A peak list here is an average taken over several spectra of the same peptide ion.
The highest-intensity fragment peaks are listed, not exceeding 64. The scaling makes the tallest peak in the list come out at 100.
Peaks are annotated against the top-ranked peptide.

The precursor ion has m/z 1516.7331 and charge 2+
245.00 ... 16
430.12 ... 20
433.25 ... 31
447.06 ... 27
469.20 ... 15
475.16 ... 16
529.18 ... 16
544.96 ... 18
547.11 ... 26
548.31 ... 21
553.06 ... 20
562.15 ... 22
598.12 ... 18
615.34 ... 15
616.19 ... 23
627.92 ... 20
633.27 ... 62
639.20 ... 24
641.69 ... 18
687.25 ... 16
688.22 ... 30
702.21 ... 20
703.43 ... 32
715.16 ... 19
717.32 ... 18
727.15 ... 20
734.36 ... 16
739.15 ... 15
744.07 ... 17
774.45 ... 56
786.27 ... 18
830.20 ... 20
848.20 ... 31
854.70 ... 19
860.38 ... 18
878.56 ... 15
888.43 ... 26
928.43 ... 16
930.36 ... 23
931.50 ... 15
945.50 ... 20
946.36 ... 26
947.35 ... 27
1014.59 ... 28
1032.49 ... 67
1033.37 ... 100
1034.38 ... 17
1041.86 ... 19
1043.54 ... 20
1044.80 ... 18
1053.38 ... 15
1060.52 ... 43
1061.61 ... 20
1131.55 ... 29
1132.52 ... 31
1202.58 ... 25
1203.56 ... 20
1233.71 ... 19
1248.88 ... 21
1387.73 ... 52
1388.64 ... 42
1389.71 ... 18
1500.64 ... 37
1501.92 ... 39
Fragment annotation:
433.25 → y5+
717.32 → y8+ +GLN
774.45 → y9+ +G
888.43 → y10+ +N
945.50 → y11+ +G
1032.49 → y12+ +S
1131.55 → y13+ +V
1202.58 → y14+ +A
1388.64 → y16+ +GQ(+0.98)
1501.92 → y17+ +L
562.15 → b5+
633.27 → b6+ +A
848.20 → b8+ +SQ
947.35 → b9+ +V
1060.52 → b10+ +L
928.43 → y11-NH3+
430.12 → b4-H2O+
616.19 → b6-NH3+
702.21 → b7-H2O+
830.20 → b8-H2O+
930.36 → b9-NH3+
1043.54 → y23++ or b10-NH3+
931.50 → b9-NH3+ 13C
1061.61 → b10+ 13C
1203.56 → y14+ 13C
1389.71 → y16+ 13C
Candidate: DAM(+15.99)NNASQVLGDISVLGQ(+0.98)AVSGNGGLNGSAAK
Confidence in the match: fair
Could also be: DAM(+15.99)NNASQVLGDISVLGQAVSGN(+0.98)GGLNGSAAK (speculative)

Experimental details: The sample comes from Zea mays. Dissociation method: HCD. Low-resolution MS/MS; allow 0.5 m/z on fragment masses.